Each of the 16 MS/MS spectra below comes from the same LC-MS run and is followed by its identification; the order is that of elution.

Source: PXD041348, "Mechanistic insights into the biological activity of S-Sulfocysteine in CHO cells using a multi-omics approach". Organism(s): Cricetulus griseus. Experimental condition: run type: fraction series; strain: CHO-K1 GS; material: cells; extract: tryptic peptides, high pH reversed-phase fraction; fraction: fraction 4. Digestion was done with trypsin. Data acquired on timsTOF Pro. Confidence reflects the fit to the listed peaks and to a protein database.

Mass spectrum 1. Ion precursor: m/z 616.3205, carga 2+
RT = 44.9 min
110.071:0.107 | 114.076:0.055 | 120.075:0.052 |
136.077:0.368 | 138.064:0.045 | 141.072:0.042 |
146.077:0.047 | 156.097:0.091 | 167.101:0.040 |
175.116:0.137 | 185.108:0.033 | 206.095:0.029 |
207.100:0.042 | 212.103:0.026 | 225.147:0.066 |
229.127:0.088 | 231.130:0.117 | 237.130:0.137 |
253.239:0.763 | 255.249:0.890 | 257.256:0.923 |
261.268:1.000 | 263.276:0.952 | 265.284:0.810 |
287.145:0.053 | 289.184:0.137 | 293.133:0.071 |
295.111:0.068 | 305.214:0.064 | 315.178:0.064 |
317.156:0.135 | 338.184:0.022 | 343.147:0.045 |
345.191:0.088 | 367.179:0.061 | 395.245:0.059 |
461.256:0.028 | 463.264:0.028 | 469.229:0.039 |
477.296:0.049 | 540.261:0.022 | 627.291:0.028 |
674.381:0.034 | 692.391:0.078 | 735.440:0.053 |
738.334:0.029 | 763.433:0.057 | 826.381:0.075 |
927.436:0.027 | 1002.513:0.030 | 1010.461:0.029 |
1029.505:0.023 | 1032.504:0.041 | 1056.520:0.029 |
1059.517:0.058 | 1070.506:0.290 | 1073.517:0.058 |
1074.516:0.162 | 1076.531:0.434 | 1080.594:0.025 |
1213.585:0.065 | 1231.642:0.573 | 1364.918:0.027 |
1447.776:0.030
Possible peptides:
1. (+304.21)-TAQSAMYR	high
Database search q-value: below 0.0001; Source protein: Annexin (Anxa6, A0A8C2LS71); Location: 4-11; Organism: Cricetulus griseus; Order not fixed by the main ion series: none
Matched peaks: 175.12 y1 | 338.18 y2 | 469.23 y3 | 540.26 y4 | 627.29 y5 | 826.38 y7 | 477.30 b2 | 692.39 b4 | 763.43 b5 | 738.33 y6-NH3 | 674.38 b4-H2O | 1231.64 prec | 136.08 imm(Y) | 305.21 tag ion

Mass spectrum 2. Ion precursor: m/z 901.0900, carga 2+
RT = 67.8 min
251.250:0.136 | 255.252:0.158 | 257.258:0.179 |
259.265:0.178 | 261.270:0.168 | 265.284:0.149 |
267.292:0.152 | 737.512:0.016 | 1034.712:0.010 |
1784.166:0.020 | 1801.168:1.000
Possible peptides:
1. (+304.21)-K(+304.21)VVVSQTK(+304.21)	high
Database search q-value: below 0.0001; Order not fixed by the main ion series: S5-K8
Matched peaks: 737.51 b1 | 1034.71 b4 | 1801.17 prec

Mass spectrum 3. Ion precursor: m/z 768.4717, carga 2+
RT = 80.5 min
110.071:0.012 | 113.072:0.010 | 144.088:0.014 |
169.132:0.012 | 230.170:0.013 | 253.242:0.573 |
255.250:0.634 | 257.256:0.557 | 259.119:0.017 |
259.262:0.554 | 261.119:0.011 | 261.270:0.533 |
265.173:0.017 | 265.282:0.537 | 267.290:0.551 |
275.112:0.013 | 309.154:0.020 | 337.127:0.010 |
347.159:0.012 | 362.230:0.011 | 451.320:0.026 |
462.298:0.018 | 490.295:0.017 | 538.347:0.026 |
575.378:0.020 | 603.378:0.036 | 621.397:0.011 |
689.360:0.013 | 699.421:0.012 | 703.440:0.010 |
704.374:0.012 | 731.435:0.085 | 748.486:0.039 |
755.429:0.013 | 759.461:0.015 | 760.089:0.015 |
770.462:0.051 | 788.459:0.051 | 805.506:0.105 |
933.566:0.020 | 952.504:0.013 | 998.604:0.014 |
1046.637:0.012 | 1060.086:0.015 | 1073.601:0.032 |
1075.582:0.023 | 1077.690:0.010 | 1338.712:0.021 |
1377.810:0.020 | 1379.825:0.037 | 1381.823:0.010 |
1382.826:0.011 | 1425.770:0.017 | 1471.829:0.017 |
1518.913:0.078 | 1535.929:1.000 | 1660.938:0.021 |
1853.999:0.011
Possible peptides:
1. (+304.21)-GQLQGPISK(+304.21)	high
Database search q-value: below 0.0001; Order not fixed by the main ion series: P6-I7
Matched peaks: 451.32 y1 | 538.35 y2 | 748.49 y4 | 805.51 y5 | 933.57 y6 | 1046.64 y7 | 362.23 b1 | 490.30 b2 | 603.38 b3 | 731.44 b4 | 788.46 b5 | 998.60 b7 | 770.46 b5-H2O | 462.30 a2 | 575.38 a3 | 703.44 a4 | 759.46 prec-H2O++ | 1535.93 prec

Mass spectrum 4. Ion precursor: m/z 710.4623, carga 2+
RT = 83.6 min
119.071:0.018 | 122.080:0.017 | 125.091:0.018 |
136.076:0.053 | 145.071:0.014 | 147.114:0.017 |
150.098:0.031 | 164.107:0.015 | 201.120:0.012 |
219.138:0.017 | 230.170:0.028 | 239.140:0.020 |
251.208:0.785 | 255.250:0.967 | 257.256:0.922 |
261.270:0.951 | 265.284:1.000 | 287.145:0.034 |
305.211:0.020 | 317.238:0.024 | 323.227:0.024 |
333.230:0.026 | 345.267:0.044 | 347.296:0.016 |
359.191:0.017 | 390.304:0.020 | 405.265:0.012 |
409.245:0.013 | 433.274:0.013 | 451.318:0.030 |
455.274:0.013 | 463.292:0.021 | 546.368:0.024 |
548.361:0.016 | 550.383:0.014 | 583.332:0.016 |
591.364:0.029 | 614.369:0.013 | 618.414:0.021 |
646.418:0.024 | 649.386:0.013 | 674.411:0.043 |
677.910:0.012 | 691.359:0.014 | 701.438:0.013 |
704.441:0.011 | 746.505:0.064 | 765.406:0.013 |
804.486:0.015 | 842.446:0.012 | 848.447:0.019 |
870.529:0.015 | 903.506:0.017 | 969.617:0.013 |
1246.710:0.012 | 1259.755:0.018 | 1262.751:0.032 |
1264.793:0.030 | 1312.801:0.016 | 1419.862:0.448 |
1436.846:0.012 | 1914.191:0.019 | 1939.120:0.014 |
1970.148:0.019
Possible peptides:
1. (+304.21)-QLQPVVK(+304.21)	high
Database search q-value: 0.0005; Order not fixed by the main ion series: P4-V5
Matched peaks: 451.32 y1 | 550.38 y2 | 746.51 y4 | 433.27 b1 | 546.37 b2 | 674.41 b3 | 870.53 b5 | 969.62 b6 | 646.42 a3 | 305.21 tag ion

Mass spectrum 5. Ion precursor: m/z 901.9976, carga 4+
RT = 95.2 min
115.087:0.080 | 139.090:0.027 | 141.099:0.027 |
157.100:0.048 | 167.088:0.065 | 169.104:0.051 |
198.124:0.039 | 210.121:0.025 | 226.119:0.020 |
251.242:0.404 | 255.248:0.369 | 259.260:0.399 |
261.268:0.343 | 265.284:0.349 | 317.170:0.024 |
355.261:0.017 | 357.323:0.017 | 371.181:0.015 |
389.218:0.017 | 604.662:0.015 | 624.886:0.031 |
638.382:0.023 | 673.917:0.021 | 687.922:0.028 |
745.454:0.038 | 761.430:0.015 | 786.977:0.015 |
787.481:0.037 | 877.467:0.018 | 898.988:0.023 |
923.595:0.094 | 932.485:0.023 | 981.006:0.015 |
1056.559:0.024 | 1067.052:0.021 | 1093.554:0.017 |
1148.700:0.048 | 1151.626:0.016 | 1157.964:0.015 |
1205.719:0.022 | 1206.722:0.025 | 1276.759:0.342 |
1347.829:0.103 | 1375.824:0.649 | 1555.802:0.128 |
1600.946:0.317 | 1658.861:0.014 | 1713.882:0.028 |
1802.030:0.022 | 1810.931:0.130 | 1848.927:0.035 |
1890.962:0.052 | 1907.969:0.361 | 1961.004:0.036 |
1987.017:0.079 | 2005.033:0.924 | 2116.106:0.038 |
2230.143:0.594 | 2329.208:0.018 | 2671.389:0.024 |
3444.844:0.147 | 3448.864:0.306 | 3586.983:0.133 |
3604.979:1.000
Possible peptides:
1. (+304.21)-K(+304.21)WPQGAVPQPPPSAPATTEVTTTPERPR	high
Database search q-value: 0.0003; Order not fixed by the main ion series: K1-W2, P3-Q4, S13-A14, P15-E19, V20-R28
Matched peaks: 1056.56 y9 | 1555.80 y14 | 1713.88 y16 | 1810.93 y17 | 1907.97 y18 | 2005.03 y19 | 1067.05 y20++ | 2230.14 y21 | 2329.21 y22 | 923.60 b2 | 1148.70 b4 | 1205.72 b5 | 1276.76 b6 | 1375.82 b7 | 1600.95 b9 | 1890.96 y18-NH3 | 1987.02 y19-H2O | 2116.11 y20-NH3 | 1151.63 b17-NH3++ | 1347.83 a7 | 3604.98 prec | 198.12 int. PQ-CO | 226.12 int. PQ | 1206.72 b5 isotope

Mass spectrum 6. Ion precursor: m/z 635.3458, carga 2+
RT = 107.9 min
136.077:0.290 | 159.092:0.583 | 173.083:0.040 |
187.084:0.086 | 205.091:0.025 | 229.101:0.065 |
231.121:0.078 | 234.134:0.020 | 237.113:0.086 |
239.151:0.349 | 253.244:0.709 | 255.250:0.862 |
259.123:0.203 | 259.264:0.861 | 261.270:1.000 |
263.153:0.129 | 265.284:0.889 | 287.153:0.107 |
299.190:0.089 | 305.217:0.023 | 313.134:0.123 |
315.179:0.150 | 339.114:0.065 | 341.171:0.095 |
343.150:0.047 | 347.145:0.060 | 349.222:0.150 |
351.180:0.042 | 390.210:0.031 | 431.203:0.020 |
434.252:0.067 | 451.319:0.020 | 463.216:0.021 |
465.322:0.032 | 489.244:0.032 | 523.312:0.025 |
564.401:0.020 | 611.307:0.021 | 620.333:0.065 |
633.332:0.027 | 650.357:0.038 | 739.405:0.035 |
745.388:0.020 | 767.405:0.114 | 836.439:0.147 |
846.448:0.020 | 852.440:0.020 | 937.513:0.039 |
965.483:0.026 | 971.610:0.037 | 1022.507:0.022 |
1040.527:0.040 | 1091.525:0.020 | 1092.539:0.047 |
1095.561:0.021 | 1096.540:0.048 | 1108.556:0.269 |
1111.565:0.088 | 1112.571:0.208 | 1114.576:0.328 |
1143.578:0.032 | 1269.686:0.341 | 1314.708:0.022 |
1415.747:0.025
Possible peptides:
1. (+304.21)-EWFLGASR	high
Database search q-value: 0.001; Source protein: Glucose-6-phosphate isomerase (GPI, P50309); Location: 227-234; Organism: Cricetulus griseus; Order not fixed by the main ion series: A6-S7
Matched peaks: 390.21 y4 | 650.36 y6 | 836.44 y7 | 434.25 b1 | 620.33 b2 | 767.41 b3 | 937.51 b5 | 1095.56 b7 | 315.18 y3-H2O | 633.33 y6-NH3 | 739.41 a3 | 1269.69 prec | 159.09 imm(W)

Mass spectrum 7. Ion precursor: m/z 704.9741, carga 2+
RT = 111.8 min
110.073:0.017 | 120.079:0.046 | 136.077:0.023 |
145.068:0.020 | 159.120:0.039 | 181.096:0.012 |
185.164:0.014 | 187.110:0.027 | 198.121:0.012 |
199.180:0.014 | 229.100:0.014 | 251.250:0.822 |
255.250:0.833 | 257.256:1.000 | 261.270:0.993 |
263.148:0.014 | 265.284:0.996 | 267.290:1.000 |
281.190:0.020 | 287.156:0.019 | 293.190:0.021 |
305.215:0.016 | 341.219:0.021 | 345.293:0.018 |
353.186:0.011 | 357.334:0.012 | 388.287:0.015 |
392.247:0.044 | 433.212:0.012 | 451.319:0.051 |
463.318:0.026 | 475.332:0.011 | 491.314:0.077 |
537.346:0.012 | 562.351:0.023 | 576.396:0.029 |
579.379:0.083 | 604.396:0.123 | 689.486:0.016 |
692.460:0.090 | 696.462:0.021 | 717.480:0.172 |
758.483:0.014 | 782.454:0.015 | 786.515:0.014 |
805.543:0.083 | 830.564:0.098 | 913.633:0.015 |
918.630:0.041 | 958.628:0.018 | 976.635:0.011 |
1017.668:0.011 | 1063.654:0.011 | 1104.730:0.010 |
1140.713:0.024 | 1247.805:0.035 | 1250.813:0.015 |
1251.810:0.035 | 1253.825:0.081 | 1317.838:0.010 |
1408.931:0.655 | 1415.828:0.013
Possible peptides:
1. (+304.21)-SVLLLQK(+304.21)	high
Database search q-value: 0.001; Source protein: Terpene cyclase/mutase family member (Lss, G3H8Y0); Location: 465-471; Organism: Cricetulus griseus; Order not fixed by the main ion series: none
Matched peaks: 451.32 y1 | 579.38 y2 | 692.46 y3 | 805.54 y4 | 918.63 y5 | 392.25 b1 | 491.31 b2 | 604.40 b3 | 717.48 b4 | 830.56 b5 | 958.63 b6 | 562.35 y2-NH3 | 463.32 a2 | 576.40 a3 | 689.49 a4 | 696.46 prec-NH3++ | 1408.93 prec | 305.22 tag ion

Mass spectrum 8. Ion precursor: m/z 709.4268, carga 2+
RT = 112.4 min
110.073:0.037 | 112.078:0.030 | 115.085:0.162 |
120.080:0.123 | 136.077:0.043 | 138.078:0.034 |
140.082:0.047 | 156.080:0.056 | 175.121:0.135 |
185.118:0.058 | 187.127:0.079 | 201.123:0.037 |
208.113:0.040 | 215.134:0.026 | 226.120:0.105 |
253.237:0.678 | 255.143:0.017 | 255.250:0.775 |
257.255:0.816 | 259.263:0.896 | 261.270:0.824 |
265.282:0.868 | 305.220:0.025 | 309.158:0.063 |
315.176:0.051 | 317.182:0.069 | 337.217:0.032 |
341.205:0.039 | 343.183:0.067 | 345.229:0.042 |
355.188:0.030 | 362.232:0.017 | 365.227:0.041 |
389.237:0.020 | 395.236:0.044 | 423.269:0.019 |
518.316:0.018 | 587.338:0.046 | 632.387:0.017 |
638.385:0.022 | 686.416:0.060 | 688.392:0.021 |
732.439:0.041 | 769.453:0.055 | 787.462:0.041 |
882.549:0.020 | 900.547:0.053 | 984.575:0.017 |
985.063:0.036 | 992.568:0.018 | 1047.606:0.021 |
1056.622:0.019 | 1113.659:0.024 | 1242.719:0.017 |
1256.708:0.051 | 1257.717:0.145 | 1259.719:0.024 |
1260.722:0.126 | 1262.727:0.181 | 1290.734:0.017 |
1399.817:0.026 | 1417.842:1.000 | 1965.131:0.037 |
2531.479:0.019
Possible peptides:
1. (+304.21)-GPQVTLFVPR	high
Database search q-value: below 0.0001; Order not fixed by the main ion series: P2-Q3, V8-P9
Matched peaks: 175.12 y1 | 518.32 y4 | 732.44 y6 | 1056.62 y9 | 362.23 b1 | 587.34 b3 | 686.42 b4 | 787.46 b5 | 900.55 b6 | 1047.61 b7 | 255.14 y2-NH3 | 769.45 b5-H2O | 882.55 b6-H2O | 1417.84 prec | 120.08 imm(F)

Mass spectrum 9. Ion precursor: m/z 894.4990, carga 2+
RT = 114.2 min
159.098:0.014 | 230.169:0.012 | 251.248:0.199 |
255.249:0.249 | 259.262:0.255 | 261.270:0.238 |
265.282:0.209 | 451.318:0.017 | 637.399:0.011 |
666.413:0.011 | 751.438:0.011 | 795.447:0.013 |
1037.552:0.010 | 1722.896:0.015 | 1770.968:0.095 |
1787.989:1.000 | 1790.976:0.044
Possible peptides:
1. (+304.21)-FTLENQNWK(+304.21)	high
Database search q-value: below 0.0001; Source protein: Condensin complex subunit 2 (Ncaph, A0A9J7JTW2); Location: 489-497; Organism: Cricetulus griseus; Order not fixed by the main ion series: F1-L3, N5-Q6
Matched peaks: 451.32 y1 | 637.40 y2 | 751.44 y3 | 666.41 b3 | 795.45 b4 | 1037.55 b6 | 1787.99 prec

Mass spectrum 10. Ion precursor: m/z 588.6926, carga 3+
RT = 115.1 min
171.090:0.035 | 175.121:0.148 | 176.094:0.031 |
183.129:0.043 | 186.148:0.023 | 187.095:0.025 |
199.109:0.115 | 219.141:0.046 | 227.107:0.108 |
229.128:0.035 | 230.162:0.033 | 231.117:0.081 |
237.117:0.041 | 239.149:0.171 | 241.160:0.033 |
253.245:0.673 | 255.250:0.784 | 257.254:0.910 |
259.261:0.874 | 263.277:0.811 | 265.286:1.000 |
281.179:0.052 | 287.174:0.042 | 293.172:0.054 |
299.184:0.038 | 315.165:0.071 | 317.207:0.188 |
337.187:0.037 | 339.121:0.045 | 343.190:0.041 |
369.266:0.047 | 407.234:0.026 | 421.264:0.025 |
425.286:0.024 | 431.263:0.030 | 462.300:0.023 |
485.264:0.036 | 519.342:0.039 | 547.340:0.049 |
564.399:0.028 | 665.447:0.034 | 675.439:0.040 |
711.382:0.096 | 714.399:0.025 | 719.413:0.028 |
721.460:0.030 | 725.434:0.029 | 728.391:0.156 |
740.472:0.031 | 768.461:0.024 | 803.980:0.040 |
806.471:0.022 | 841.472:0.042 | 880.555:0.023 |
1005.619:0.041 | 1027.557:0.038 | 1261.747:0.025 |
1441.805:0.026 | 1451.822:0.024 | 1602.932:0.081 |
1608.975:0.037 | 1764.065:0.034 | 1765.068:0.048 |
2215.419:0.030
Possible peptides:
1. (+304.21)-K(+304.21)WLPELVDR	high
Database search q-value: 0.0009; Order not fixed by the main ion series: P4-D8
Matched peaks: 175.12 y1 | 728.39 y6 | 841.47 y7 | 1027.56 y8 | 343.19 y8+++ | 369.27 b1++ | 462.30 b2++ | 485.26 y4-NH3 | 1764.07 prec | 1765.07 prec isotope

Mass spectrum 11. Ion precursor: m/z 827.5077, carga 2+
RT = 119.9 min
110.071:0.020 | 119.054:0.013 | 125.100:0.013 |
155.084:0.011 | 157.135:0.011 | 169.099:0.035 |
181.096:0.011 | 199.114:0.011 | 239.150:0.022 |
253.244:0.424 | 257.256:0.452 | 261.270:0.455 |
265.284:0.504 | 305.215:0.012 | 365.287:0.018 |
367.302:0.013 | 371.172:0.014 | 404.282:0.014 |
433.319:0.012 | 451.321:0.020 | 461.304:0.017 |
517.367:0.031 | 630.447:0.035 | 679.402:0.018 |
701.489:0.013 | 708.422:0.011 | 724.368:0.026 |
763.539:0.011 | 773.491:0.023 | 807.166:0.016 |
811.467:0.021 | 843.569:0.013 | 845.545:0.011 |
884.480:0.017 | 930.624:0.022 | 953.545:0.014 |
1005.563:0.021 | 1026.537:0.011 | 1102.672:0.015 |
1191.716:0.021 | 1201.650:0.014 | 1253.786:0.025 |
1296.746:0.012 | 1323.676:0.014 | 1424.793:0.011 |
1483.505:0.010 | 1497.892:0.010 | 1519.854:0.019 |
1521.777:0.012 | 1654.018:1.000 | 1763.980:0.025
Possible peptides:
1. (+304.21)-VLLAAAVC(+57.02)TK(+304.21)	high
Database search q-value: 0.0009; Order not fixed by the main ion series: V7-C8
Matched peaks: 451.32 y1 | 811.47 y4 | 953.55 y6 | 404.28 b1 | 517.37 b2 | 630.45 b3 | 701.49 b4 | 843.57 b6 | 1102.67 b8 | 1654.02 prec | 305.22 tag ion

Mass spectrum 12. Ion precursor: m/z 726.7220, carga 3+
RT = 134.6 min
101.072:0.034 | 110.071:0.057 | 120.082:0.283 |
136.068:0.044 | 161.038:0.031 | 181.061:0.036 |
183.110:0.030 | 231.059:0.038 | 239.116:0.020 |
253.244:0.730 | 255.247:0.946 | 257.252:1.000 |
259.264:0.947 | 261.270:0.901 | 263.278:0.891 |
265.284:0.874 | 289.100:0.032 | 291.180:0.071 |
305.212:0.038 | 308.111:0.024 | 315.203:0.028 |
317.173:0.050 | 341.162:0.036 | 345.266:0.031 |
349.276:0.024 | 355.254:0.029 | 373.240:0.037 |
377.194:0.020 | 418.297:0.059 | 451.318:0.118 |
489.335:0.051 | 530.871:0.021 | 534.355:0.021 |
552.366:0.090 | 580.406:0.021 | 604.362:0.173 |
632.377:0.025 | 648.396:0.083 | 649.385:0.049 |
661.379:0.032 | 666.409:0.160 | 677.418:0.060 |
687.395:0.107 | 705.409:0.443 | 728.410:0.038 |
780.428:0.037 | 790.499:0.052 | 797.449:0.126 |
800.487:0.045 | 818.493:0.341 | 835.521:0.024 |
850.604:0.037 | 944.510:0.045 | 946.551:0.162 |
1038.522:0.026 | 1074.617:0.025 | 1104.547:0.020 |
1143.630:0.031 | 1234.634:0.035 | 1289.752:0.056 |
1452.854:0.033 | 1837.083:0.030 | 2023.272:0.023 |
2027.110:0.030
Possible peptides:
1. (+304.21)-LADTLQQC(+57.02)FMNTK(+304.21)	very high
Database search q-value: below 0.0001; Order not fixed by the main ion series: none
Matched peaks: 451.32 y1 | 552.37 y2 | 666.41 y3 | 797.45 y4 | 944.51 y5 | 1104.55 y6 | 418.30 b1 | 489.34 b2 | 604.36 b3 | 705.41 b4 | 818.49 b5 | 946.55 b6 | 1074.62 b7 | 1234.63 b8 | 534.36 y2-H2O | 648.40 y3-H2O | 649.39 y3-NH3 | 780.43 y4-NH3 | 687.40 b4-H2O | 800.49 b5-H2O | 677.42 a4 | 790.50 a5 | 101.07 imm(Q) | 120.08 imm(F) | 305.21 tag ion

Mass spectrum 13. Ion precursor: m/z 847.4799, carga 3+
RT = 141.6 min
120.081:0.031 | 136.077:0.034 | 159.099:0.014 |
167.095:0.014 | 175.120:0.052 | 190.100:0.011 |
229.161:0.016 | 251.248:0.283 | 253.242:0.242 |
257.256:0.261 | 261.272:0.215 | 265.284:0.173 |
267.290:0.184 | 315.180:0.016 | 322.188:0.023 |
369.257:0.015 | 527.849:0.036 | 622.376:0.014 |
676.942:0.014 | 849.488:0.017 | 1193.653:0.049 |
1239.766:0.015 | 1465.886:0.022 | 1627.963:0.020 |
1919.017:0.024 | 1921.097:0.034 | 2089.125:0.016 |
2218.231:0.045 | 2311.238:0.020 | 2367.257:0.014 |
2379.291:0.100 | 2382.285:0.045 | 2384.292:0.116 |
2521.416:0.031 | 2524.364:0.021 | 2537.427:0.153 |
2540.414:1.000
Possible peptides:
1. (+304.21)-FGIK(+304.21)PSINYYQLADFR	high
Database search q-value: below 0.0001; Order not fixed by the main ion series: G2-I3, P5-N8, Y9-D14
Matched peaks: 175.12 y1 | 322.19 y2 | 1919.02 y13 | 2089.13 y15 | 622.38 b3 | 527.85 b4++ | 1465.89 b8 | 120.08 imm(F) | 136.08 imm(Y)

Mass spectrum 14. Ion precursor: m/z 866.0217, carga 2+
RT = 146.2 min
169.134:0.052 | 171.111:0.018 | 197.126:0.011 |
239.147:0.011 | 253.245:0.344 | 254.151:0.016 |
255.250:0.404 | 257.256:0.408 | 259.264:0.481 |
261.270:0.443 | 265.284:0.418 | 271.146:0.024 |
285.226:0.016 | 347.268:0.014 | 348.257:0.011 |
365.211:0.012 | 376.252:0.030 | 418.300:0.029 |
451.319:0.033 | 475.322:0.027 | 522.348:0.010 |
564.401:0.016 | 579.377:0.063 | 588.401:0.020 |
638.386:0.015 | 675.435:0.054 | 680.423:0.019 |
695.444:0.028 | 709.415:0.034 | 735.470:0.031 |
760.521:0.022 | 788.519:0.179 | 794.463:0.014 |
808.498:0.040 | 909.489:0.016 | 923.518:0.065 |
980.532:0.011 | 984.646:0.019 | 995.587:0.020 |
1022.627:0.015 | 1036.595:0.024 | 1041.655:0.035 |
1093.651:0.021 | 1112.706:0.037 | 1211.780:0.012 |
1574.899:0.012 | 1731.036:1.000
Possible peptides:
1. (+304.21)-AVYAVDLMLK(+304.21)	high
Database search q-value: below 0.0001; Source protein: Tubulin tyrosine ligase-like family, member 12 (Ttll12, G3HXU0); Location: 590-599; Organism: Cricetulus griseus; Order not fixed by the main ion series: none
Matched peaks: 451.32 y1 | 564.40 y2 | 695.44 y3 | 1022.63 y6 | 1093.65 y7 | 376.25 b1 | 475.32 b2 | 638.39 b3 | 709.42 b4 | 808.50 b5 | 923.52 b6 | 1036.60 b7 | 348.26 a1 | 1731.04 prec

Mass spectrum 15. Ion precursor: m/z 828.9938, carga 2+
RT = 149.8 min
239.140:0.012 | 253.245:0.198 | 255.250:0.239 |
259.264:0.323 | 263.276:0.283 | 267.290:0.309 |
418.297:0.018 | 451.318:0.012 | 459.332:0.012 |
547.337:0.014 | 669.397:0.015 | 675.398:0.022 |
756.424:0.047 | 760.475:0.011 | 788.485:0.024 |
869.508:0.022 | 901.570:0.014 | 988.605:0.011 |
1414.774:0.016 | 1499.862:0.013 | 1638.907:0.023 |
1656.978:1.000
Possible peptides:
1. (+304.21)-LEQLLSSMK(+304.21)	high
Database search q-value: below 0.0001; Source protein: Isocitrate dehydrogenase [NAD] subunit, mitochondrial (Idh3b, G3H450); Location: 97-105; Organism: Cricetulus griseus; Order not fixed by the main ion series: S7-M8
Matched peaks: 451.32 y1 | 669.40 y3 | 756.42 y4 | 869.51 y5 | 418.30 b1 | 547.34 b2 | 675.40 b3 | 788.49 b4 | 901.57 b5 | 988.61 b6 | 1656.98 prec

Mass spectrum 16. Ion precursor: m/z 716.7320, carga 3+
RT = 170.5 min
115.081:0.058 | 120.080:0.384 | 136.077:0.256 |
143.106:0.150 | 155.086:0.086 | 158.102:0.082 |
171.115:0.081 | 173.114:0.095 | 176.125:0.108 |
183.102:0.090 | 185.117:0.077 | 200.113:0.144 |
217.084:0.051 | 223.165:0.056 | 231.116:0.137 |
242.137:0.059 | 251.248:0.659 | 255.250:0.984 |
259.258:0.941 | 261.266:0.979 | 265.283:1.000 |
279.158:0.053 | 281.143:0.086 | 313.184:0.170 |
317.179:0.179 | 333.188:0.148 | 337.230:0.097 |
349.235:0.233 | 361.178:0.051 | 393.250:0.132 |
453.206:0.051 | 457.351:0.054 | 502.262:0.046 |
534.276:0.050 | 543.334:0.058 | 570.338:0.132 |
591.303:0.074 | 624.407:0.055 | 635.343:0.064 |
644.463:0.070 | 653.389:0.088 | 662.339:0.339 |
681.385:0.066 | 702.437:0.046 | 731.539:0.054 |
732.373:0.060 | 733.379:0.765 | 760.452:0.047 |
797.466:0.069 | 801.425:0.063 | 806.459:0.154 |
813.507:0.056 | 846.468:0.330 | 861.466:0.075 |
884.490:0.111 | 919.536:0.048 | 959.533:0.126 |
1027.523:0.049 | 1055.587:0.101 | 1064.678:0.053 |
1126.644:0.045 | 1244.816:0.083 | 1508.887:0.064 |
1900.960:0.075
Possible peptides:
1. (+304.21)-NDGAAILAAVSNIAQM(+15.99)IR	high
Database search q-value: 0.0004; Source protein: NADH-ubiquinone oxidoreductase 75 kDa subunit, mitochondrial (Ndufs1, G3HDL7); Location: 484-501; Organism: Cricetulus griseus; Order not fixed by the main ion series: N1-D2, A8-S11, N12-R18
Matched peaks: 861.47 y7 | 534.28 b2 | 591.30 b3 | 662.34 b4 | 733.38 b5 | 846.47 b6 | 959.53 b7 | 884.49 y8-CH4SO